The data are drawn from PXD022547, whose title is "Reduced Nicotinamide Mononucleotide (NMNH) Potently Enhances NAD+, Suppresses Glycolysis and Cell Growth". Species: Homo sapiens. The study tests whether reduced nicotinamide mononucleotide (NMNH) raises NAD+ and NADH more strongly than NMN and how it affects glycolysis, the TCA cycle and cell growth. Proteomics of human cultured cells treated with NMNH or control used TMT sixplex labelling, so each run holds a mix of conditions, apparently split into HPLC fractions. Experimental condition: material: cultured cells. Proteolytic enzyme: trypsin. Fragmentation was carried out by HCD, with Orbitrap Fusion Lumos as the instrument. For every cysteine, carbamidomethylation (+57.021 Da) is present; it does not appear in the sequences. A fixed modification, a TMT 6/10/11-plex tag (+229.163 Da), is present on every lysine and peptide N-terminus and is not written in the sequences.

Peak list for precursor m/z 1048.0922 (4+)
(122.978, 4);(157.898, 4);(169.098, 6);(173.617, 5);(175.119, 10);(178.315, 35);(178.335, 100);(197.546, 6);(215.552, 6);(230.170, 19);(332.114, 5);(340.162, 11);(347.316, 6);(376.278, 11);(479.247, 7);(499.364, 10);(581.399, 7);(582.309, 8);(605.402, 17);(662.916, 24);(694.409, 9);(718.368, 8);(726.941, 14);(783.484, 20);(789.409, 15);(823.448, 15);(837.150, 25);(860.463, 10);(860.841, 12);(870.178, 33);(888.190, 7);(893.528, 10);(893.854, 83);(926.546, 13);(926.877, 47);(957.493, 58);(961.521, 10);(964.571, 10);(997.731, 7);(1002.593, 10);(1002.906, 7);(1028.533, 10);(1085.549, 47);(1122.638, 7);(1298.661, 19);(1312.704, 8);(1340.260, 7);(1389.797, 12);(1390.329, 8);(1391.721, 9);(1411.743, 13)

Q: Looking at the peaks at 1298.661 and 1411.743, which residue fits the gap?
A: Taking the difference yields 113.082, in agreement with leucine or isoleucine (L/I), residue mass 113.084.

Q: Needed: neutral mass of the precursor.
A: Multiplying (m/z − 1.00728) by 4 gives a neutral mass of 4188.340 Da.

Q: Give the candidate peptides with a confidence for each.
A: LAIKLPDDQIPKTNCNVAVINVGAPAAGMNAAVR (0.99)

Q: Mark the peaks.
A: b18 3+ = 893.85 | y10 = 957.49 | y12 = 1085.55 | b19 3+ = 926.88 | b17 3+ = 870.18 | b16 3+ = 837.15 | b8 2+ = 662.92 | b10 2+ = 783.48 | whole tag = 230.17 | y14 = 1298.66 | b7 2+ = 605.40 | y8 = 789.41 | b9 2+ = 726.94 | y15 = 1411.74 | b19 2+ = 1389.80 | y11 = 1028.53 | b20 3+ = 964.57 | y1 = 175.12 | b21 3+ = 1002.59 | b5 2+ = 499.36 | y7 = 718.37 | y24 2+ = 1312.70 | b5 = 997.73 | b18 2+ = 1340.26 | y10 2+ = 479.25 | internal AP = 169.10

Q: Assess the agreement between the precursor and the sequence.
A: The error is -2.1 ppm, given a calculated m/z of 1048.0944.

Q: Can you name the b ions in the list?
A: b5, b7, b8, b9, b10, b16, b17, b18, b19, b20 and b21.

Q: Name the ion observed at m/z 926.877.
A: The annotation at m/z 926.877 is b19 3+, which stands for the first 19 residues (LAIKLPDDQIPKTNCNVAV), charge 3+.

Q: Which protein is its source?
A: ATP-dependent 6-phosphofructokinase, platelet type (PFKP, Q01813), residues 397 to 430.